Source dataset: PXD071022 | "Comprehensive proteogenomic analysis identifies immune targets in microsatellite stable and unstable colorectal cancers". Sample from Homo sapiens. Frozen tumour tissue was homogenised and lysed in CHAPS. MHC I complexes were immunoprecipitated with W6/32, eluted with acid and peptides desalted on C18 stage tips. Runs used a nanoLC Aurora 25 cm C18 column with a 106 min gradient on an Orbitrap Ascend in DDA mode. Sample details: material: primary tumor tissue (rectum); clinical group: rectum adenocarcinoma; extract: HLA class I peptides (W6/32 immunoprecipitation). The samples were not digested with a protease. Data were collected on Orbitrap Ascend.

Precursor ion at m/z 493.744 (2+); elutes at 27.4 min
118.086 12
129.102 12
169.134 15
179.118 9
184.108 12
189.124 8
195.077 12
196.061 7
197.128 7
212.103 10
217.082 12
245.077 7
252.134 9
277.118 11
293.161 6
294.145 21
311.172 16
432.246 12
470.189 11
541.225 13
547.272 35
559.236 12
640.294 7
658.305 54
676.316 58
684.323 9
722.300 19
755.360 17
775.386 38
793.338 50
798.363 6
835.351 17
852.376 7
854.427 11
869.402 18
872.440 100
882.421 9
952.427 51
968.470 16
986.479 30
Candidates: {"NPVEDKDAV": "99%"}
Formula: C41H67N11O17
Matched intensity: 66%
Bond coverage: 7 of 8
Measured neutral mass: 985.473 Da
Residues the ladder does not order: K6-D7
Annotated peaks:
118.086 y1
189.124 y2
432.246 y4
547.272 y5
676.316 y6
775.386 y7
872.440 y8
212.103 b2
311.172 b3
798.363 b7
869.402 b8
658.305 y6-H2O
854.427 y8-H2O
195.077 b2-NH3
293.161 b3-H2O
294.145 b3-NH3
852.376 b8-NH3
184.108 a2
986.479 precursor
169.134 int. PV-CO
197.128 int. PV
217.082 int. ED-CO
245.077 int. ED
684.323 int. PVEDKD